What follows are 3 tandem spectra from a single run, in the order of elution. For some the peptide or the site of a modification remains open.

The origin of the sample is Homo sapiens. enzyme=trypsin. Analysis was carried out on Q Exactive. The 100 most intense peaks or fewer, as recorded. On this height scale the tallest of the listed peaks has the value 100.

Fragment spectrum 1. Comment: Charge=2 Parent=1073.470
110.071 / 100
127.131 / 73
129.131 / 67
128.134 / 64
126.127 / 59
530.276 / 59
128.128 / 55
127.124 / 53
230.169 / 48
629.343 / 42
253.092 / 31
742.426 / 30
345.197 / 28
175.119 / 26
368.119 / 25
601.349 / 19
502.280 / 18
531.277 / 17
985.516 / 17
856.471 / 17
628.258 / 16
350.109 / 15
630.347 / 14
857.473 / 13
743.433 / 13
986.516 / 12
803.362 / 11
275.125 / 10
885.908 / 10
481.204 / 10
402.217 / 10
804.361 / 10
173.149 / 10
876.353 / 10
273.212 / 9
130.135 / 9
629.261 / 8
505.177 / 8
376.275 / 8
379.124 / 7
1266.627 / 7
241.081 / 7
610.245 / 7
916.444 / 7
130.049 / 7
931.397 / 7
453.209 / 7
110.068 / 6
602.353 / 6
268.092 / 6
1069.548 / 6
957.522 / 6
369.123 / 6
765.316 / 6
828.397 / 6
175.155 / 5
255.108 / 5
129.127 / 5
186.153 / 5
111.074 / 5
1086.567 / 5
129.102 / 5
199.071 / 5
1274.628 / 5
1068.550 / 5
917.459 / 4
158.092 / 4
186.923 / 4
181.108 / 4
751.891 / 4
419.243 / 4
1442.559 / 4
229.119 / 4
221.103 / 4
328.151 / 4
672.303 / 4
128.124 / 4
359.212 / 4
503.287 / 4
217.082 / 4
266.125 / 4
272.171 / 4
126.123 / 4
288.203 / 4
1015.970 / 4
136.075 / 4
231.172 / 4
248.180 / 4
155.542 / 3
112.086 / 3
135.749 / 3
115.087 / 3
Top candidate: [TMT6plex]-DGQVINETS[Phospho]QHHDDLE
Reliability: 0.80
Runners-up: [TMT6plex]-DGQVINET[Phospho]SQHHDDLE, probability 0.15
Measured neutral mass: 2144.925 Da
Ions assigned under the best match: Imm-H = 110.071, Imm-H isotope = 111.074, reporter ion = 126.123, reporter ion = 126.127, reporter ion = 127.124, reporter ion = 127.131, reporter ion = 128.124, reporter ion = 128.128, reporter ion = 128.134, reporter ion = 129.127, reporter ion = 129.131, y1-H2O = 130.049, reporter ion = 130.135, DL internal = 229.119, intact tag = 230.169, intact tag isotope = 231.172, HD internal = 253.092, QH internal = 266.125, HH internal = 275.125, b1 = 345.197, HDD internal = 368.119, HDD internal isotope = 369.123, b2 = 402.217, HDDL internal = 481.204, a3 = 502.280, a3 isotope = 503.287, HHDD internal = 505.177, b3 = 530.276, b3 isotope = 531.277, a4 = 601.349, a4 isotope = 602.353, y5-H2O = 610.245, y5 = 628.258, y5 isotope = 629.261, b4 = 629.343, b4 isotope = 630.347, b5 = 742.426, b5 isotope = 743.433, y6 = 765.316, b6 = 856.471, b6 isotope = 857.473, y7-NH3 = 876.353, a7 = 957.522, b7 = 985.516, b7 isotope = 986.516, b8-H2O = 1068.550, b8-NH3 = 1069.548, b8 = 1086.567

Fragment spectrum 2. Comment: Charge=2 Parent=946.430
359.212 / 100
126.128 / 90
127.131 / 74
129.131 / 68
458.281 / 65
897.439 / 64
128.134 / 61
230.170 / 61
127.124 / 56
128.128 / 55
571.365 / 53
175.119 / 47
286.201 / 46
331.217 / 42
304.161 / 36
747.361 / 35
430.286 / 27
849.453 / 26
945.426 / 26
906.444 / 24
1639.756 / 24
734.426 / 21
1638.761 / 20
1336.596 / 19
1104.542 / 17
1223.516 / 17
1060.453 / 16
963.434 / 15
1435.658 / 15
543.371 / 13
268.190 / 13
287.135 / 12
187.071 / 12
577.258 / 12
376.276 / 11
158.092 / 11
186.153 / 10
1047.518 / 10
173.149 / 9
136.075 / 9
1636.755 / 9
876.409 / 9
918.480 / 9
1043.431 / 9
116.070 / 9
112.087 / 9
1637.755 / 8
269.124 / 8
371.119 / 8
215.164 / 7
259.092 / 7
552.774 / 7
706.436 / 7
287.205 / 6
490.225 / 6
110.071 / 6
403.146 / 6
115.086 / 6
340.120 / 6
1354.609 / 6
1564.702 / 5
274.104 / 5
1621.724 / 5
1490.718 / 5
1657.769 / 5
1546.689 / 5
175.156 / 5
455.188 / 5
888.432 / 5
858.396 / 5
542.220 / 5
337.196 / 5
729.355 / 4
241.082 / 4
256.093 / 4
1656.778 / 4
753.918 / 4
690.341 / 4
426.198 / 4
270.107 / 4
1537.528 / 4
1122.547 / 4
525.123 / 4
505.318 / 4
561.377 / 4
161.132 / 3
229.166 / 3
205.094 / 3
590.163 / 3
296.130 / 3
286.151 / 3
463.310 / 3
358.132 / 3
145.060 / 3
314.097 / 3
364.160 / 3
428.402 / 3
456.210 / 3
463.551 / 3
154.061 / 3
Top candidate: [TMT6plex]-EVLYDS[Phospho]EGLSGEER
Reliability: 0.99
Formula: C74[13C]4H124N18[15N]O33P
Share of listed intensity explained: 75%
Cleavages seen: 12 of 13
Measured neutral mass: 1890.845 Da
Ions assigned: Imm-R-NH3 = 112.087, reporter ion = 126.128, reporter ion = 127.124, reporter ion = 127.131, reporter ion = 128.128, reporter ion = 128.134, reporter ion = 129.131, Imm-Y = 136.075, SG internal = 145.060, y1-NH3 = 158.092, y1 = 175.119, EG internal = 187.071, intact tag = 230.170, EE-H2O internal = 241.082, SGE-H2O internal = 256.093, EE internal = 259.092, SGE internal = 274.104, y2-H2O = 286.151, y2-NH3 = 287.135, y2 = 304.161, a1 = 331.217, b1 = 359.212, SGEE internal = 403.146, a2 = 430.286, b2 = 458.281, y4 = 490.225, a3 = 543.371, b3 = 571.365, y5 = 577.258, y6 = 690.341, a4 = 706.436, y7-H2O = 729.355, b4 = 734.426, y7 = 747.361, b5 = 849.453, y8-H2O = 858.396, y8 = 876.409, prec-H3PO4²⁺ = 897.439, b6-H3PO4 = 918.480, b7-H3PO4 = 1047.518, y10-H3PO4 = 1060.453, b8-H3PO4 = 1104.542, y11-H3PO4 = 1223.516, y12-H3PO4 = 1336.596, y13-H3PO4 = 1435.658, b12-H3PO4 = 1490.718

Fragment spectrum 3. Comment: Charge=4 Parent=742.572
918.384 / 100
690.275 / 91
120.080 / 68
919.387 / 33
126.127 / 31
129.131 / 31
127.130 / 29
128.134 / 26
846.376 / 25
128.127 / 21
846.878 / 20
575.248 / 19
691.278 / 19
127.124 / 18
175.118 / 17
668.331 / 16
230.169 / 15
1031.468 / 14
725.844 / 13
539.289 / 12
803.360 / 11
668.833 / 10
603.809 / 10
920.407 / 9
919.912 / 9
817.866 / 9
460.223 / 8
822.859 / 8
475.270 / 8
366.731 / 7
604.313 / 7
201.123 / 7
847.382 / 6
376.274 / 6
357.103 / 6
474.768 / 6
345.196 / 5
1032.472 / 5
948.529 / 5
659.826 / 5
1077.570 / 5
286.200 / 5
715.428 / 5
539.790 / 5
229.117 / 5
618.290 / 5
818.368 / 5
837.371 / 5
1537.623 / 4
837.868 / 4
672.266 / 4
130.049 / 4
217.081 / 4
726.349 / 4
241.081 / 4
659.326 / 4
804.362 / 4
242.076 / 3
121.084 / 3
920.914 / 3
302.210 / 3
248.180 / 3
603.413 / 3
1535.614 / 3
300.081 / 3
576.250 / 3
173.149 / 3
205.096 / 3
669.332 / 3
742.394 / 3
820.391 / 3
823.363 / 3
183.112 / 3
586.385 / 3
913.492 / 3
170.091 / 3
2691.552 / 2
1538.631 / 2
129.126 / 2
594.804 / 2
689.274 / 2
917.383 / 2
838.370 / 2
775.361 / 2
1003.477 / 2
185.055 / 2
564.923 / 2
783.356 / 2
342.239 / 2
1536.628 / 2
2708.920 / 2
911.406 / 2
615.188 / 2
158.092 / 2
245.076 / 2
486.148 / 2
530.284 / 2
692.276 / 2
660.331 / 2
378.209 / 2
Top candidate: [TMT6plex]-DDDDIDLFGS[Phospho]DDEEESEEAK[TMT6plex]R
Reliability: 0.99
Formula: C113[13C]8H186N27[15N]2O55P
Share of listed intensity explained: 87%
Cleavages seen: 16 of 20
Measured neutral mass: 2966.259 Da
Ions assigned: Imm-F = 120.080, Imm-F isotope = 121.084, reporter ion = 126.127, reporter ion = 127.124, reporter ion = 127.130, reporter ion = 128.127, reporter ion = 128.134, reporter ion = 129.126, reporter ion = 129.131, y1-NH3 = 158.092, y1 = 175.118, DI-CO internal = 201.123, FG internal = 205.096, ES internal = 217.081, DI internal = 229.117, intact tag = 230.169, DE internal = 245.076, y3²⁺ = 302.210, b1 = 345.196, y4²⁺ = 366.731, b2 = 460.223, y6²⁺ = 474.768, y7-H2O²⁺ = 530.284, y7²⁺ = 539.289, y7²⁺ isotope = 539.790, b3 = 575.248, b3 isotope = 576.250, y3-NH3 = 586.385, y8-H2O²⁺ = 594.804, y3 = 603.413, y8²⁺ = 603.809, y8²⁺ isotope = 604.313, y9-H2O²⁺ = 659.326, y9-H2O²⁺ isotope = 659.826, y9-H2O²⁺ 2nd isotope = 660.331, y9²⁺ = 668.331, y9²⁺ isotope = 668.833, y9²⁺ 2nd isotope = 669.332, b4-H2O = 672.266, b4 = 690.275, b4 isotope = 691.278, b4 2nd isotope = 692.276, y4-NH3 = 715.428, y10²⁺ = 725.844, y10²⁺ isotope = 726.349, a5 = 775.361, y11²⁺ = 783.356, b5 = 803.360, b5 isotope = 804.362, y12-H3PO4²⁺ = 817.866, y12-H3PO4²⁺ isotope = 818.368, y13-H3PO4²⁺ = 846.376, y13-H3PO4²⁺ isotope = 846.878, y13-H3PO4²⁺ 2nd isotope = 847.382, b6 = 918.384, b6 isotope = 919.387, y14-H3PO4²⁺ = 919.912, y14-H3PO4²⁺ isotope = 920.407, y14-H3PO4²⁺ 2nd isotope = 920.914, y6 = 948.529, a7 = 1003.477, b7 = 1031.468, b7 isotope = 1032.472, y7 = 1077.570